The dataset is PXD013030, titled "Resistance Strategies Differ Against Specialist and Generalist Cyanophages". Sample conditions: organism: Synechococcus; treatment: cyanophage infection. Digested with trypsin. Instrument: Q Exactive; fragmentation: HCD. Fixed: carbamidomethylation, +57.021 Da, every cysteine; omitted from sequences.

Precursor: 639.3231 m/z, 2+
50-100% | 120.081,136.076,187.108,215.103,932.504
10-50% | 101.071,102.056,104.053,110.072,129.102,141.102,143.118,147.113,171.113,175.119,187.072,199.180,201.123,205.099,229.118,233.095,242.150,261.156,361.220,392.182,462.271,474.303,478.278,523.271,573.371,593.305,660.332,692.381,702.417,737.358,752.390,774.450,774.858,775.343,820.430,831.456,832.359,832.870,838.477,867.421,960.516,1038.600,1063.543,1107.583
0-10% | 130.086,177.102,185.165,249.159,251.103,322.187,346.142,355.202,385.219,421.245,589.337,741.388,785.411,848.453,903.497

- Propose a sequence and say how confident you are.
  1) DVMTEEVLSVR [99%]

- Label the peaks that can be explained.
  a2 187.108 | y8 932.504 | b2 215.103 | y7 831.456 | y9 1063.543 | M immonium 104.053 | y1 175.119 | y6 702.417 | y3 361.220 | y4 474.303 | y5 573.371 | E immonium 102.056 | y9-H2O²⁺ 523.271 | b3 346.142

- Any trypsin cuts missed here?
  None were missed.

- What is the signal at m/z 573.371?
  m/z 573.371 is due to y5, that is, the last 5 residues (VLSVR), charge 1+.

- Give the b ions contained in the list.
  b2 and b3.